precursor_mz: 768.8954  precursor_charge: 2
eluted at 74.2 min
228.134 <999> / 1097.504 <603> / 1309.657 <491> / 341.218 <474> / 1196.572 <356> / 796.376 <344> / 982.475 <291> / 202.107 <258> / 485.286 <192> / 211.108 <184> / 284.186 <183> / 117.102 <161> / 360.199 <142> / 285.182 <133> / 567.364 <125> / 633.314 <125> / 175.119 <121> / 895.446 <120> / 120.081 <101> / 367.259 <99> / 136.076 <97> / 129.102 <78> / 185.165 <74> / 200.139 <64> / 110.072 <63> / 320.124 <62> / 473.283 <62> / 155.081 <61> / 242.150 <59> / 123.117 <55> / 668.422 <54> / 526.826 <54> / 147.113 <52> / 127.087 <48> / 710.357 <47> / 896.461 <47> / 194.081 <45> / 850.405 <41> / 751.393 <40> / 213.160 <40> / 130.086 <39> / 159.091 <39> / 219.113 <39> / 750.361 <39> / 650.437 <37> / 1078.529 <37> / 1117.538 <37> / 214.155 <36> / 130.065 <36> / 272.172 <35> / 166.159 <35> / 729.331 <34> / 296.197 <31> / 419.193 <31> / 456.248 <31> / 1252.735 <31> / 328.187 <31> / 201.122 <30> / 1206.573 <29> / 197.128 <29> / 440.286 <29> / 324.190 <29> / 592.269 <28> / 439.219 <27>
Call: VQLVDSVYC(cam)IGQR [firm, 99%]
PTMs: carbamidomethylation on C9; Error: -0.2 ppm; Explained intensity: 65%; Bond coverage: 10 of 12; Source protein: Cytoplasmic protein NCK2 (Nck2, O55033); Stretches of unproven order: V1-Q2, G11-Q12
Fragment assignments: [(228.134, "b2"), (1097.504, "y9"), (1309.657, "y11"), (341.218, "b3"), (1196.572, "y10"), (796.376, "y6"), (982.475, "y8"), (211.108, "b2-17"), (360.199, "y3"), (633.314, "y5"), (175.119, "y1"), (895.446, "y7"), (136.076, "immonium Y"), (185.165, "int(LV-28)"), (200.139, "a2"), (473.283, "y4"), (242.150, "int(QL)"), (710.357, "y12-18(2+)"), (213.160, "int(LV)"), (214.155, "int(QL-28)"), (456.248, "int(QLVD)"), (328.187, "int(LVD)"), (440.286, "b4"), (324.190, "b3-17")]

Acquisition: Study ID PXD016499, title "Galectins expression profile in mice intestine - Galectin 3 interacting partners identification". The material is from Mus musculus. Experimental condition: strain: C57BL/6; material: jejunum enterocytes. The digesting enzyme was trypsin. Peptides were fragmented with HCD.